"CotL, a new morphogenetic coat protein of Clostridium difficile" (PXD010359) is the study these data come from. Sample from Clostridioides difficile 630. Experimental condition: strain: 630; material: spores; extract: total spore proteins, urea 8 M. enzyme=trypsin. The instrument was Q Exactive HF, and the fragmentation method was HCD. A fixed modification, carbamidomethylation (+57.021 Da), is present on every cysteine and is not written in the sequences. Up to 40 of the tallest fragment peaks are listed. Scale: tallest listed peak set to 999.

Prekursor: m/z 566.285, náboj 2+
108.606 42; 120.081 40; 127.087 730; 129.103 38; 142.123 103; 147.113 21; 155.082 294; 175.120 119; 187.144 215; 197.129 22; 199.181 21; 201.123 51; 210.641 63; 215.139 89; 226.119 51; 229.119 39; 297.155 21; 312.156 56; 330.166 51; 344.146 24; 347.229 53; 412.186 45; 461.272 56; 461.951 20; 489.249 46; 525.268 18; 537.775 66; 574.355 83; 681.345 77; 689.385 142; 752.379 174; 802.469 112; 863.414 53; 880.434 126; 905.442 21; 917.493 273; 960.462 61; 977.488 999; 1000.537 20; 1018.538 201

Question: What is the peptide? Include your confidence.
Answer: GPPQADFMLR
Conf.: 99%
Competing matches: none in contention

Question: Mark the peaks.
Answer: {"y1": 175.120, "y5": 681.345, "y6": 752.379, "y7": 880.434, "y8": 977.488, "y8²⁺": 489.249, "y9²⁺": 537.775, "b2": 155.082, "y7-NH3": 863.414, "y8-NH3": 960.462, "a2": 127.087, "PQ internal": 226.119, "PQA internal": 297.155, "PQAD internal": 412.186, "F immonium": 120.081}